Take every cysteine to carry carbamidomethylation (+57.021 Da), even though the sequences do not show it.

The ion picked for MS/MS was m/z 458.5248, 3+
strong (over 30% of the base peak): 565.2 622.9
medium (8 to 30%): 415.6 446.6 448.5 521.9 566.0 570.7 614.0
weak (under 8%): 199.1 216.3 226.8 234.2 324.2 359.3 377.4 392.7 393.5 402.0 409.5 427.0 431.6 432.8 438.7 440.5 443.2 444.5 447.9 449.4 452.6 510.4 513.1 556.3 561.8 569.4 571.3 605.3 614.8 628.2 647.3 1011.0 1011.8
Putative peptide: (+42.01)-SDSEEHHFESK
ID confidence: firm, 99%
Precursor error: -0.4 ppm
Intensity explained: 71%
Backbone bonds with an ion: 7 of 10
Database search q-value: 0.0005
Stretches of unproven order: F8-E9, S10-K11
Labelled peaks: {"622.9": "y10^2+", "565.2": "y9^2+", "415.6": "y10^3+", "614.0": "y10-H2O^2+ or b10^2+", "570.7": "b9^2+", "448.5": "y7-H2O^2+ or y7-NH3^2+", "521.9": "y8^2+", "377.4": "y9^3+", "234.2": "y2", "561.8": "b9-H2O^2+", "556.3": "y9-H2O^2+", "392.7": "y6^2+", "432.8": "b7^2+", "647.3": "y5"}

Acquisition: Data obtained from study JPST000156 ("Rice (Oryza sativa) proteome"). Sampled organism(s): Oryza sativa. Recorded for this sample: material: undifferentiated cultured cells; extract: tryptic digest; fraction: SCX fraction 1. Protein cleavage by trypsin. Instrument for these spectra: LTQ Orbitrap. Fragment tolerance: 0.5 m/z.